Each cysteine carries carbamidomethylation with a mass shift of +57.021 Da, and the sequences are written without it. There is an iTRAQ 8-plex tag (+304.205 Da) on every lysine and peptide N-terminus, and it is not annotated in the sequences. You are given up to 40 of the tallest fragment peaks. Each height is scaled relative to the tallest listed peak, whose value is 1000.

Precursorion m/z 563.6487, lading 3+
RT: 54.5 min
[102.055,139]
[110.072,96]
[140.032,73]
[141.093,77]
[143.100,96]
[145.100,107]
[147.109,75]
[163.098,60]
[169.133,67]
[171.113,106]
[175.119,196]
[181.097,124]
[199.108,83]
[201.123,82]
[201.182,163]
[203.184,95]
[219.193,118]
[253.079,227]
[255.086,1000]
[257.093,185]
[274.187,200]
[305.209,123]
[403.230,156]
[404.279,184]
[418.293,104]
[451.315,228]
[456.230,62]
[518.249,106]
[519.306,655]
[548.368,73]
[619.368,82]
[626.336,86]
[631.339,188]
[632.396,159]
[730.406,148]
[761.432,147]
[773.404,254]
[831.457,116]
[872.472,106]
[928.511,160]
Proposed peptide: VDLEPTVIDEVR
Probability: 0.99
Runners-up: none in contention
Modifications: only the fixed ones | Mass error: -3.3 ppm | Share of listed intensity explained: 39% | Cleavages seen: 11 of 11 | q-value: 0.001 | Residues the ladder does not order: none
Assignments:
[102.055,139] (imm E)
[110.072,96] (n/a)
[140.032,73] (n/a)
[141.093,77] (n/a)
[143.100,96] (n/a)
[145.100,107] (n/a)
[147.109,75] (n/a)
[163.098,60] (n/a)
[169.133,67] (n/a)
[171.113,106] (n/a)
[175.119,196] (y1)
[181.097,124] (n/a)
[199.108,83] (n/a)
[201.123,82] (n/a)
[201.182,163] (n/a)
[203.184,95] (n/a)
[219.193,118] (n/a)
[253.079,227] (n/a)
[255.086,1000] (n/a)
[257.093,185] (n/a)
[274.187,200] (y2)
[305.209,123] (n/a)
[403.230,156] (y3)
[404.279,184] (b1)
[418.293,104] (n/a)
[451.315,228] (n/a)
[456.230,62] (n/a)
[518.249,106] (y4)
[519.306,655] (b2)
[548.368,73] (n/a)
[619.368,82] (n/a)
[626.336,86] (n/a)
[631.339,188] (y5)
[632.396,159] (b3)
[730.406,148] (y6)
[761.432,147] (b4)
[773.404,254] (n/a)
[831.457,116] (y7)
[872.472,106] (n/a)
[928.511,160] (y8)

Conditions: The origin of the sample is Homo sapiens. Experimental condition: material: uterosacral ligament connective tissue. The protease here was trypsin. The instrument used was Q Exactive.